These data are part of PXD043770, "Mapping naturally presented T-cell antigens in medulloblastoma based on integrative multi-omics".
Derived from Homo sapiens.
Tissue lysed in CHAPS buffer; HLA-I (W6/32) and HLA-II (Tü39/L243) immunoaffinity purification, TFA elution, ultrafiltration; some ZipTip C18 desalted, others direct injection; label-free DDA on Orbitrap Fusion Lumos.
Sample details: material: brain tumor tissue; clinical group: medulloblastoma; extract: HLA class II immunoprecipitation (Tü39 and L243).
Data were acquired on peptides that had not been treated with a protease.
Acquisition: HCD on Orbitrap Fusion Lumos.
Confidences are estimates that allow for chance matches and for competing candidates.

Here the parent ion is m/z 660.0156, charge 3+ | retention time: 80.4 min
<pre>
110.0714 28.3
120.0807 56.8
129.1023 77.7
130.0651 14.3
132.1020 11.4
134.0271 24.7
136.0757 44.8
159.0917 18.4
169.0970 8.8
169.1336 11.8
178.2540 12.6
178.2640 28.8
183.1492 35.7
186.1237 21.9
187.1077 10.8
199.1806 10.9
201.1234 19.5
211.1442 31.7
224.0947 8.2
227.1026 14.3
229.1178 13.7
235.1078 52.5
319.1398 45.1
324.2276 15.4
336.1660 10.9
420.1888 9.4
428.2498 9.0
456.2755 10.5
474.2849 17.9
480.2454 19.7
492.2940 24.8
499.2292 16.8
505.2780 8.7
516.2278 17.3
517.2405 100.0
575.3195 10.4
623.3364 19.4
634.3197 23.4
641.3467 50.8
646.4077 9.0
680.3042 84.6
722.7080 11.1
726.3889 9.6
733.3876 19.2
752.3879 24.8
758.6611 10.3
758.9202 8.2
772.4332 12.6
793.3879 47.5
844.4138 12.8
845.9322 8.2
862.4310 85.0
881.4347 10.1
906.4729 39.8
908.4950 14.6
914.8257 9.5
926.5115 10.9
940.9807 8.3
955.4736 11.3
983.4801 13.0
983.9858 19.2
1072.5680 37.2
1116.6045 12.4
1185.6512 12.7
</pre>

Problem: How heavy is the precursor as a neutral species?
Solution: Taking the proton mass 1.00728 off the m/z and then multiplying by 3 gives 1977.025 Da.

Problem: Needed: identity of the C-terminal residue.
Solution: Tyrosine, i.e. Y.

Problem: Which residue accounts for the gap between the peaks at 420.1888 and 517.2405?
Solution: The residue matching the gap of 97.0517 is proline (P), residue mass 97.0528.

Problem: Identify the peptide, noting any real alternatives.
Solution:
  DLKAFSAEPLLIYPTHY (confidence 0.99)

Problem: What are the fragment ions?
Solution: y4 517.2405; b8 862.4310; y5 680.3042; imm. F 120.0807; FS internal 235.1078; y6 793.3879; y2 319.1398; imm. Y 136.0757; y7 906.4729; b10 1072.5680; PL-CO internal 183.1492; PL internal 211.1442; imm. H 110.0714; b9++ 480.2454; a2 201.1234; b7 733.3876; y4-H2O 499.2292; PLL internal 324.2276; EP internal 227.1026; b2 229.1178; b8-H2O 844.4138; b11 1185.6512; y9 1116.6045; PTH internal 336.1660; b5 575.3195; y3 420.1888; b4 428.2498

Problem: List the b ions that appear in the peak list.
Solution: b2, b4, b5, b7, b8, b9, b10 and b11.

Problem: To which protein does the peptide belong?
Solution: Procollagen galactosyltransferase 2 (COLGALT2, Q8IYK4), residues 546 to 562.

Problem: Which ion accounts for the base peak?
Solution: It is y4 at m/z 517.2405: the last 4 residues (PTHY), charge 1+.

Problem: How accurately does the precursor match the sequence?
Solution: Theoretical m/z = 660.0155, thus error = +0.1 ppm.